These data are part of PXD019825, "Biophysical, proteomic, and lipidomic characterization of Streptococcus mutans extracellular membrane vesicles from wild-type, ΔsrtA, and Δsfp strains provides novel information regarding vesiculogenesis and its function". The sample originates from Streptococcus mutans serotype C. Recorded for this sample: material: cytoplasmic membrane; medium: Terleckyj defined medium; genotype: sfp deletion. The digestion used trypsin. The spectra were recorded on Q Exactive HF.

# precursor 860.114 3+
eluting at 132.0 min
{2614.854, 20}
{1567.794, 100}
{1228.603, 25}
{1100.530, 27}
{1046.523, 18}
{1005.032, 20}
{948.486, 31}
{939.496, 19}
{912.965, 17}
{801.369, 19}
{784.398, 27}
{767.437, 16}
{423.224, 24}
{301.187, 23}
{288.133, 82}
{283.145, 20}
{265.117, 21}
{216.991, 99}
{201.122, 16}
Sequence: ASFYTIASGLPELKDAISQYFEK
Probability correct: 0.90
Mods: none
Formula: C120H180N26O37
Intensity explained: 69%
Observed mass: 2577.320 Da
Residues whose order the peaks leave open: A1-T5, S8-L10, P11-L13, D15-I17, S18-Y20, F21-K23
Fragment ions: 201.122 = int. IS; 265.117 = int. YT; 288.133 = b3-H2O; 423.224 = y3; 784.398 = y13^2; 801.369 = y6; 912.965 = y16^2; 939.496 = y17-H2O^2; 948.486 = y17^2; 1005.032 = y18^2; 1100.530 = y9; 1228.603 = y10; 1567.794 = y13